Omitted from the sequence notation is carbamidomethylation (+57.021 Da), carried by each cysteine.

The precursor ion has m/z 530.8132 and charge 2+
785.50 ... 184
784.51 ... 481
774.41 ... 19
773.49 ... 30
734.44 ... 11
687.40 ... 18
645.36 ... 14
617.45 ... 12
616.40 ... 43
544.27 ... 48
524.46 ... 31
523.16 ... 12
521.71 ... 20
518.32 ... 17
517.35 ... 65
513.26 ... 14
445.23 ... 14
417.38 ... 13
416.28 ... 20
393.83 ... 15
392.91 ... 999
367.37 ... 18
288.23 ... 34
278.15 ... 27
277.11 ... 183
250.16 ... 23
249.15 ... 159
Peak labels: 288.23 is y2, 416.28 is y3, 517.35 is y4, 616.40 is y5, 784.51 is y7, 392.91 is y7++, 277.11 is b2, 445.23 is b4, 544.27 is b5, 645.36 is b6, 773.49 is b7, 249.15 is a2, 518.32 is y4 13C, 617.45 is y5 13C, 774.41 is b7 13C, 785.50 is y7 13C
Call: LYPAVTQLR
Conf.: 99%
Mods: none
Monoisotopic mass: 1059.6077 Da
Precursor error: +3.9 ppm
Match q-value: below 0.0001
Organism: Cutibacterium granulosum
Residues the ladder does not order: L1-Y2, P3-A4, L8-R9

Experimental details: The sample originates from Cutibacterium granulosum DSM 20700. The peptides result from digestion with trypsin. Spectra were acquired by CID fragmentation; the instrument was Orbitrap Fusion Lumos. Fragment masses are of low resolution, good to about 0.5 m/z.